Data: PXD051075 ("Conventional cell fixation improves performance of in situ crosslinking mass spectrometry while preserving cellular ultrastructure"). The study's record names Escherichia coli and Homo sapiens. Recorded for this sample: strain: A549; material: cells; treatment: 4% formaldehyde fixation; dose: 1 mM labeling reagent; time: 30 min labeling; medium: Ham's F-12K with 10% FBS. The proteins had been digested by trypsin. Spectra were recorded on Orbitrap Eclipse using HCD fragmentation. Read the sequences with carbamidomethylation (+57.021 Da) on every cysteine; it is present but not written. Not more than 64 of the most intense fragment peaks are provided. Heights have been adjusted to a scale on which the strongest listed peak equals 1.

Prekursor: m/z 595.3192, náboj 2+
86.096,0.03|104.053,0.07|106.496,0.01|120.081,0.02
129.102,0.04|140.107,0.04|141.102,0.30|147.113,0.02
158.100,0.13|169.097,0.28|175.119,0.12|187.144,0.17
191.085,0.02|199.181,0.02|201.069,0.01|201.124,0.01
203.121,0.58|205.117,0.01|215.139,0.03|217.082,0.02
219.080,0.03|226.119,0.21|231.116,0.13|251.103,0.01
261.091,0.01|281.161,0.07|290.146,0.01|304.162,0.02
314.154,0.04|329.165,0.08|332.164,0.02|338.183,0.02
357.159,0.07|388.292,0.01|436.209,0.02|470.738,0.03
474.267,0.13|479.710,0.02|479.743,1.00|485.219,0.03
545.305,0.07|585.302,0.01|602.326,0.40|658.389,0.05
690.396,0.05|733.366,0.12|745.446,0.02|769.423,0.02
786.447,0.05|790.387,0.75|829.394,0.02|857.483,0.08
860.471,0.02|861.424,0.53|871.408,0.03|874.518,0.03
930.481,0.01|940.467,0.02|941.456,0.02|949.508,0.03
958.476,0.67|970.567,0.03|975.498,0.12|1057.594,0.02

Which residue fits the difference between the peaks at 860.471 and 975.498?
Measured gap 115.027 versus residue mass 115.027: a match to aspartate (D).

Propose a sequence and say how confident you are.
- TIDDLEDKLK, probability 99%

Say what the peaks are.
479.743 [y8-NH3(2+)]; 958.476 [y8-NH3]; 187.144 [a2]; 975.498 [y8]; 129.102 [y1-H2O]; 86.096 [immonium L/I]; 215.139 [b2]; 860.471 [y7]; 745.446 [y6]; 147.113 [y1]; 388.292 [y3]
Further peaks fit a co-eluting peptide: MVPAGMGAGLER/2 at m/z 594.80, with 175.119 [y1]; 231.116 [b2]; 304.162 [y2]; 474.267 [y4]; 545.305 [y5]; 602.326 [y6]; 733.366 [y7]; 790.387 [y8]; 861.424 [y9]